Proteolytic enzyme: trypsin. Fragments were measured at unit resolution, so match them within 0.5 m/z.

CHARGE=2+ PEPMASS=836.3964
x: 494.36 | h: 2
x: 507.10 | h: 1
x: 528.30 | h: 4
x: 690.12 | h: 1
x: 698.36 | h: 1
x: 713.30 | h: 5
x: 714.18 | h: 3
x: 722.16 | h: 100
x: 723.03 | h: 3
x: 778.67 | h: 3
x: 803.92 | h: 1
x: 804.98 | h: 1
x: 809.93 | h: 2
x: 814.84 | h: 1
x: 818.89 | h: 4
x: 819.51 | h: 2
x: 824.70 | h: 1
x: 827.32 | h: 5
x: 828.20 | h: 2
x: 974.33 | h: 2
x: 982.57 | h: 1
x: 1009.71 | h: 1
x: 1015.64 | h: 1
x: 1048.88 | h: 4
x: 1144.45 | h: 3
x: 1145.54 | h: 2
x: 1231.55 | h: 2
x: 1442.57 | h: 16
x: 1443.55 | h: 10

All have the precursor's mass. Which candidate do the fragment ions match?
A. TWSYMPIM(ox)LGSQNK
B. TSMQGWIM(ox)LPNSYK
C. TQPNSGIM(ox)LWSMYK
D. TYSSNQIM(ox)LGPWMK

Final answer: C, TQPNSGIM(ox)LWSMYK.

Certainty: near certain
Peak identities: 974.33 y7; 1442.57 y12; 722.16 y12²⁺; 698.36 b7; 1443.55 y12 iso1